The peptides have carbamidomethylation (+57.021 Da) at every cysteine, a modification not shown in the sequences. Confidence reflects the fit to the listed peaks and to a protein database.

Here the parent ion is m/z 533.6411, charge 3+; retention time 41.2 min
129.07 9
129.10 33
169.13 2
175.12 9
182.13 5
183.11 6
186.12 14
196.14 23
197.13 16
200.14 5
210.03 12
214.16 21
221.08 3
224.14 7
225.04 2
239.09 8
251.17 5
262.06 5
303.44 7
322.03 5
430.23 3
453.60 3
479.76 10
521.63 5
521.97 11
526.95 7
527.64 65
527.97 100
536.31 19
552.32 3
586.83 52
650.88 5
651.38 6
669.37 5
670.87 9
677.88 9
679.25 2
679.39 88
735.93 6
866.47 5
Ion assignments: {"175.12": "y1 +R", "430.23": "y7^2", "479.76": "y8^2 +V", "536.31": "y9^2 +L", "586.83": "y10^2 +T", "650.88": "y11^2 +K", "679.39": "y12^2 +G", "735.93": "y13^2 +I", "670.87": "y12-NH3^2", "224.14": "b2-H2O", "214.16": "a2", "527.64": "prec-H2O^3", "527.97": "prec-NH3^3", "186.12": "internal GK", "651.38": "y11^2+i"}
Candidate peptides:
1. QIGKTLVNRTQGQR	firm
Mods: none
Elemental formula: C66H119N25O21
Error: +0.1 ppm
Observed mass: 1597.901 Da
Residues whose order the peaks leave open: N8-Q13

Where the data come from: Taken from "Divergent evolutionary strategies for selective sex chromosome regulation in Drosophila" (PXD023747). Sample from Drosophila virilis. Recorded for this sample: treatment: FLAG pull-down of MSL2vir-FLAG; extract: anti-FLAG affinity purification, on-bead tryptic digest. Protein cleavage by trypsin. For these measurements the instrument was Q Exactive HF and fragmentation was done by HCD.